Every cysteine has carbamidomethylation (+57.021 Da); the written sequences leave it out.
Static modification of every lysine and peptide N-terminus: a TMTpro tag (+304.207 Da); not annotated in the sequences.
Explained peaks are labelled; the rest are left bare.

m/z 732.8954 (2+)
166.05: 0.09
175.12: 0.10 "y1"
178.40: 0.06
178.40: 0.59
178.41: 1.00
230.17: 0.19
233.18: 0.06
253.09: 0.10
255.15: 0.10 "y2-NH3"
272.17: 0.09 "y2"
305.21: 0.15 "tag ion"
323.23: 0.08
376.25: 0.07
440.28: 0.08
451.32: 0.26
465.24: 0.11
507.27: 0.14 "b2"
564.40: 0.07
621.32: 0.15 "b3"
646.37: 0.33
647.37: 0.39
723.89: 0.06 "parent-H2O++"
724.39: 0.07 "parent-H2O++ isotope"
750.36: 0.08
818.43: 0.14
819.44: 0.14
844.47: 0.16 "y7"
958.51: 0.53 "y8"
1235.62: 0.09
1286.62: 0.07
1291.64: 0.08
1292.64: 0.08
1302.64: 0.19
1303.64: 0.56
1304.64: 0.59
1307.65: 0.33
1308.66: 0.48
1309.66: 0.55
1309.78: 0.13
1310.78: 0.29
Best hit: SDNPQTVFPR, probability 0.45
Precursor neutral mass: 1463.776 Da

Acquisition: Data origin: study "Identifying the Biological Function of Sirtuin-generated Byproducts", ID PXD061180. The biological source of the sample is Homo sapiens. Conditions of this sample: strain: HCT116; material: cell lysate; extract: soluble fraction after 48-58 °C heat gradient; multiplexed treatments: water control, O-acetyl-ADP-ribose, ADP-ribose, nicotinamide, NAD, AMP (1 mM each). The peptides come from proteins digested with trypsin. Run on Orbitrap Fusion Lumos, fragmented with HCD.